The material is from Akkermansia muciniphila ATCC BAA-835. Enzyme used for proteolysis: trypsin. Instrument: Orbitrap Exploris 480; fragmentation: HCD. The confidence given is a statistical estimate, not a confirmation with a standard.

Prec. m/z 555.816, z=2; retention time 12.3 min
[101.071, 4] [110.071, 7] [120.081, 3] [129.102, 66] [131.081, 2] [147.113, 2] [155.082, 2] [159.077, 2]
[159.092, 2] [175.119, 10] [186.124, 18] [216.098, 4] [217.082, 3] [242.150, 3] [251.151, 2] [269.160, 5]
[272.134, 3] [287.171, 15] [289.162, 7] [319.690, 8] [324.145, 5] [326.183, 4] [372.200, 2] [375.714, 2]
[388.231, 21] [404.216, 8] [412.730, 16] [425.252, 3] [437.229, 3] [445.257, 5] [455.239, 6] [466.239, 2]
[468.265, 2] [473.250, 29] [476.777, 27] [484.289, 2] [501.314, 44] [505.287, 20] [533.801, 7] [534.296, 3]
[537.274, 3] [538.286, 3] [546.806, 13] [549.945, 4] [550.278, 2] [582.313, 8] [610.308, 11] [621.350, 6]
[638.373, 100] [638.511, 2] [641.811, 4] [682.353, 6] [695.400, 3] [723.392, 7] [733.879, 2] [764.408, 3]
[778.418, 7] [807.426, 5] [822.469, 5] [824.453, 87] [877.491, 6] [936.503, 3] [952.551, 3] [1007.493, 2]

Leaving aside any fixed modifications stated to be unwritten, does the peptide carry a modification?
No, nothing to report.

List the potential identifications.
1. TGKWHLVNR (90%)

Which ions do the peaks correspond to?
175.119 y1 +R; 289.162 y2 +N; 388.231 y3 +V; 501.314 y4 +L; 638.373 y5 +H; 319.690 y5^2; 824.453 y6 +W; 412.730 y6^2; 952.551 y7 +K; 476.777 y7^2; 505.287 y8^2 +G; 159.077 b2 +TG; 287.171 b3 +K; 473.250 b4 +W; 610.308 b5 +H; 723.392 b6 +L; 822.469 b7 +V; 936.503 b8 +N; 272.134 y2-17; 484.289 y4-17; 621.350 y5-17; 807.426 y6-17; 404.216 y6-17^2; 468.265 y7-17^2; 269.160 b3-18; 455.239 b4-18; 131.081 a2; 445.257 a4; 582.313 a5; 695.400 a6; 546.806 parent-18^2; 186.124 internal-GK; 251.151 internal-HL; 324.145 internal-WH; 372.200 internal-GKW; 437.229 internal-WHL; 110.071 imm. H; 159.092 imm. W